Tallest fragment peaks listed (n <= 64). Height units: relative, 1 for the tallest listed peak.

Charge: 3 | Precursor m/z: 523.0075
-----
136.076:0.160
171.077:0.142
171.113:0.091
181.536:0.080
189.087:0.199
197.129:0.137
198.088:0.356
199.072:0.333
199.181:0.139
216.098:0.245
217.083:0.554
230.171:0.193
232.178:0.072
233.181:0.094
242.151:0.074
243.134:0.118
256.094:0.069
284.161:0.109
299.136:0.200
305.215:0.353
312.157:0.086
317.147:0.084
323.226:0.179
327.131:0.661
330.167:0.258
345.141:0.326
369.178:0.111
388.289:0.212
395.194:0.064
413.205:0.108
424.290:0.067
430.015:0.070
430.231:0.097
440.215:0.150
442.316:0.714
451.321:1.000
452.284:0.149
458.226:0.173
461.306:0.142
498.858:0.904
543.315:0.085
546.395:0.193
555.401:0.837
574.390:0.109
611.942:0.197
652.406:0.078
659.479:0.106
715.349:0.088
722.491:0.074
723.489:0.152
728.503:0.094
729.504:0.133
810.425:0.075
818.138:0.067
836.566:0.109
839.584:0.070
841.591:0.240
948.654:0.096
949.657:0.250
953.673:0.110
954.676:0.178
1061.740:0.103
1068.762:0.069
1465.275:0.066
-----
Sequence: GASEIILK[+304.2071]K[+304.2071]
Estimated confidence: favoured, 65%
Next best: GASEILLK[+304.2071]K[+304.2071], outside chance, 30%
Peak assignments for the first candidate: 189.087 (SE-CO internal); 198.088 (b3-H2O); 199.072 (SE-H2O internal); 216.098 (b3); 217.083 (SE internal); 243.134 (EI internal); 305.215 (whole tag); 312.157 (SEI-H2O internal); 317.147 (a4); 327.131 (b4-H2O); 330.167 (SEI internal); 345.141 (b4); 430.231 (a5); 440.215 (b5-H2O); 442.316 (y2(2+)); 451.321 (y1); 458.226 (b5); 498.858 (y3(2+)); 546.395 (LK[+304.2071] internal); 555.401 (y4(2+)); 611.942 (y5(2+)); 659.479 (ILK[+304.2071] internal)

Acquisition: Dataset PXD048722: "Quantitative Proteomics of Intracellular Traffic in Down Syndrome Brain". Sample origin: Mus musculus. Experimental condition: strain: Ts65Dn x B6C3F1 offspring; material: cerebral cortex synaptic fraction; extract: Triton-insoluble synaptic fraction. Proteins were proteolysed with trypsin. MS used: Orbitrap Fusion.